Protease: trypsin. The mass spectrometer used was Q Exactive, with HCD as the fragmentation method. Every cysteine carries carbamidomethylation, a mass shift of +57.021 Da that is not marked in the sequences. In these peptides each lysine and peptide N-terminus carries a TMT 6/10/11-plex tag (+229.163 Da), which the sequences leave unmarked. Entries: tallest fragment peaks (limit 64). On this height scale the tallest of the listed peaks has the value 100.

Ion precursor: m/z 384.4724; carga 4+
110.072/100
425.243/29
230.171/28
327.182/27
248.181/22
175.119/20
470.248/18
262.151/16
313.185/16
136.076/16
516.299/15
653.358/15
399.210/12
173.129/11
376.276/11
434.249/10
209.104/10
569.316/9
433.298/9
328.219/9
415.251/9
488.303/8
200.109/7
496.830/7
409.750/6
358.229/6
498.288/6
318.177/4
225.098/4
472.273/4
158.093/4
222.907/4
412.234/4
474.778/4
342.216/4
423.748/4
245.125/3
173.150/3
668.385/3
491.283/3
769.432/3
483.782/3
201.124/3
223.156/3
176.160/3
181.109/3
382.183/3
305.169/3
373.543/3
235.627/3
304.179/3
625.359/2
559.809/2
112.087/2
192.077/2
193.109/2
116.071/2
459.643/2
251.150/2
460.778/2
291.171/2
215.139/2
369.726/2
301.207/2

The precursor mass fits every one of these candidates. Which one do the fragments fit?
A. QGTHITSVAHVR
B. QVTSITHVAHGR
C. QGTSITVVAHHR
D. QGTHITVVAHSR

D, sequence QGTHITVVAHSR.

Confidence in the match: confident
Fragment matches:
* 110.072 = imm H
* 112.087 = imm R-NH3
* 158.093 = y1-NH3
* 173.129 = internal TV-CO
* 175.119 = y1
* 181.109 = internal AH-CO
* 200.109 = y3++
* 201.124 = internal TV
* 209.104 = internal AH
* 215.139 = internal IT
* 223.156 = internal HI-CO
* 225.098 = internal HS
* 230.171 = intact tag
* 235.627 = y4++
* 245.125 = y2-NH3
* 251.150 = internal HI
* 262.151 = y2
* 318.177 = b4-H2O++
* 327.182 = b4++
* 358.229 = b1
* 382.183 = y3-NH3
* 399.210 = y3
* 415.251 = b2
* 425.243 = b10+++
* 434.249 = b6++
* 470.248 = y4
* 474.778 = b7-H2O++
* 483.782 = b7++
* 488.303 = a3
* 498.288 = b3-H2O
* 516.299 = b3
* 569.316 = y5
* 625.359 = a4
* 653.358 = b4
* 668.385 = y6
* 769.432 = y7